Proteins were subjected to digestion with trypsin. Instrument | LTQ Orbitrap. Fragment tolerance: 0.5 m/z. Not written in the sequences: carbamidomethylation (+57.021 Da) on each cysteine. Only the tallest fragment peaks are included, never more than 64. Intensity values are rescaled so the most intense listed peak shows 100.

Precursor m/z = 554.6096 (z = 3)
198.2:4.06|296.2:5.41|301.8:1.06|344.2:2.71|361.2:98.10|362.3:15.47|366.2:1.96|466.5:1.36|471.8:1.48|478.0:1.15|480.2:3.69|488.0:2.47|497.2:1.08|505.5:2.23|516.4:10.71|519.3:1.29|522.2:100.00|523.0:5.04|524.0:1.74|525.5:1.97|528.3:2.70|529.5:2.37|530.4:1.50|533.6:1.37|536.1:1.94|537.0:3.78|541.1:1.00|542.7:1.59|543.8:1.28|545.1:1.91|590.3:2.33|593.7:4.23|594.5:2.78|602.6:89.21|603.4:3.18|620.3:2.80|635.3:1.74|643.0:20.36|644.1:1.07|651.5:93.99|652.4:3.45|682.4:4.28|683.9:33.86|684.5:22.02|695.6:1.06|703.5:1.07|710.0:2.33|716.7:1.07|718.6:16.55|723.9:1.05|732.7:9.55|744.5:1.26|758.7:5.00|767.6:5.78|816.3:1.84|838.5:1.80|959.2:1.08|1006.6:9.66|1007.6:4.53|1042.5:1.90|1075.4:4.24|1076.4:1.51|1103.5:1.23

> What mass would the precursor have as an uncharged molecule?
From (m/z − 1.00728) × 3 we get 1660.807 Da.

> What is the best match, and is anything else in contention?
KS(+79.97)PARPEILNDWR (0.99)

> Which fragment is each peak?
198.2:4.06 b(2)-H3PO4|296.2:5.41 b(2)|301.8:1.06 ?|344.2:2.71 y(2)-NH3|361.2:98.10 y(2)|362.3:15.47 y(2) isotope|366.2:1.96 ?|466.5:1.36 ?|471.8:1.48 ?|478.0:1.15 ?|480.2:3.69 b(8)++|488.0:2.47 b(9)-H3PO4++|497.2:1.08 ?|505.5:2.23 ?|516.4:10.71 ?|519.3:1.29 ?|522.2:100.00 precursor-H3PO4+++|523.0:5.04 ?|524.0:1.74 ?|525.5:1.97 ?|528.3:2.70 ?|529.5:2.37 ?|530.4:1.50 ?|533.6:1.37 ?|536.1:1.94 ?|537.0:3.78 b(9)++|541.1:1.00 ?|542.7:1.59 ?|543.8:1.28 ?|545.1:1.91 ?|590.3:2.33 y(4)|593.7:4.23 b(10)++|594.5:2.78 ?|602.6:89.21 b(11)-H3PO4++|603.4:3.18 ?|620.3:2.80 b(5)|635.3:1.74 ?|643.0:20.36 ?|644.1:1.07 ?|651.5:93.99 b(11)++|652.4:3.45 ?|682.4:4.28 ?|683.9:33.86 y(11)++|684.5:22.02 ?|695.6:1.06 ?|703.5:1.07 ?|710.0:2.33 ?|716.7:1.07 ?|718.6:16.55 y(12)-H3PO4++|723.9:1.05 ?|732.7:9.55 ?|744.5:1.26 ?|758.7:5.00 ?|767.6:5.78 y(12)++|816.3:1.84 ?|838.5:1.80 ?|959.2:1.08 ?|1006.6:9.66 ?|1007.6:4.53 ?|1042.5:1.90 ?|1075.4:4.24 ?|1076.4:1.51 ?|1103.5:1.23 ?

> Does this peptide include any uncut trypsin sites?
The count is 1, after K1.

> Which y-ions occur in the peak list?
y2, y4, y11 and y12.

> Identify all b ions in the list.
b2, b5, b8, b9, b10 and b11.